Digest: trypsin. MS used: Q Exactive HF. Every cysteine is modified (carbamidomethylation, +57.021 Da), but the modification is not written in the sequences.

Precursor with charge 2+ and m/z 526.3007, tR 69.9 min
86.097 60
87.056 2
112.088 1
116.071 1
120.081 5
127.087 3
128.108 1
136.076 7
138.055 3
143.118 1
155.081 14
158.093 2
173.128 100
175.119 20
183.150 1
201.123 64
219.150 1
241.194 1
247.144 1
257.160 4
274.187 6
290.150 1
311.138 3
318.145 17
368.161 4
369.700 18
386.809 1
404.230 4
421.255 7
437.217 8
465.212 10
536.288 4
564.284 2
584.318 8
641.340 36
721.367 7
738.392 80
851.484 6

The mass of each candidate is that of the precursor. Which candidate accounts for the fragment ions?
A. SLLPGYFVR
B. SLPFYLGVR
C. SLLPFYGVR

Option A, SLLPGYFVR.

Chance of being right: 99%
Interpreted peaks: a2 173.13; y6 738.39; b2 201.12; immonium L/I 86.10; y5 641.34; y1 175.12; y6^2 369.70; internal PGY 318.15; internal PG 155.08; internal PGYF 465.21; y4 584.32; y3 421.26; y6-NH3 721.37; immonium Y 136.08; y7 851.48; y2 274.19; immonium F 120.08; internal GYF 368.16; y2-NH3 257.16; y3-NH3 404.23; internal YF 311.14; internal PG-CO 127.09; y1-NH3 158.09; internal PGYFV 564.28; internal FV-CO 219.15; internal FV 247.14; immonium R-NH3 112.09